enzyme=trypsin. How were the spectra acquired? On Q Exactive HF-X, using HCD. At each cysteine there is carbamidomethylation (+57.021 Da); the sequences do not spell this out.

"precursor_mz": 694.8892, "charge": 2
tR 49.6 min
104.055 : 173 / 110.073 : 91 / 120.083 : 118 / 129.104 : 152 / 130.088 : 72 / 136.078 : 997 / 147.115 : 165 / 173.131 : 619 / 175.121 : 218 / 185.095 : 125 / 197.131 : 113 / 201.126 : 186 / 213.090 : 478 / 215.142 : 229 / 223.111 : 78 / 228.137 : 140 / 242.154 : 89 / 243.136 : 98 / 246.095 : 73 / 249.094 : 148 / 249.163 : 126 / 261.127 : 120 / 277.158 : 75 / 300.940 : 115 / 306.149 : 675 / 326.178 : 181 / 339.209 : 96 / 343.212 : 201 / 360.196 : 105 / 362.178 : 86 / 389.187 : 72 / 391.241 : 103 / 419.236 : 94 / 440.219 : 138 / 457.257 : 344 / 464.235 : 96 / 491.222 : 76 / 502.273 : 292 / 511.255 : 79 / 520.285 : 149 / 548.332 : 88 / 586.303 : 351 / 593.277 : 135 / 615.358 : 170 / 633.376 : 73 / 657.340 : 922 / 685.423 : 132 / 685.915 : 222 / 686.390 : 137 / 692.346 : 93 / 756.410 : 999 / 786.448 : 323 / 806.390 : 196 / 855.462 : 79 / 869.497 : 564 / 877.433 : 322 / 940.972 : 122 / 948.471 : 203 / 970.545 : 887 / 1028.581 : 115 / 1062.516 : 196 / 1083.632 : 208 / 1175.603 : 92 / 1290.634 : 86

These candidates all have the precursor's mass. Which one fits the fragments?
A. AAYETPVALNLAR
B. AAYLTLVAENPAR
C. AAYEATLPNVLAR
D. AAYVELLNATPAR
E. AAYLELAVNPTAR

AAYLTLVAENPAR (B).

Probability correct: 99%
Labelled peaks:
136.078,Y immonium
175.121,y1
197.131,int(LT-H2O)
215.142,int(LT)
249.163,int(YL-CO)
277.158,int(YL)
306.149,b3
343.212,y3
391.241,a4
419.236,b4
457.257,y4
502.273,b5-H2O
520.285,b5
586.303,y5
615.358,b6-H2O
633.376,b6
657.340,y6
756.410,y7
869.497,y8
970.545,y9
1083.632,y10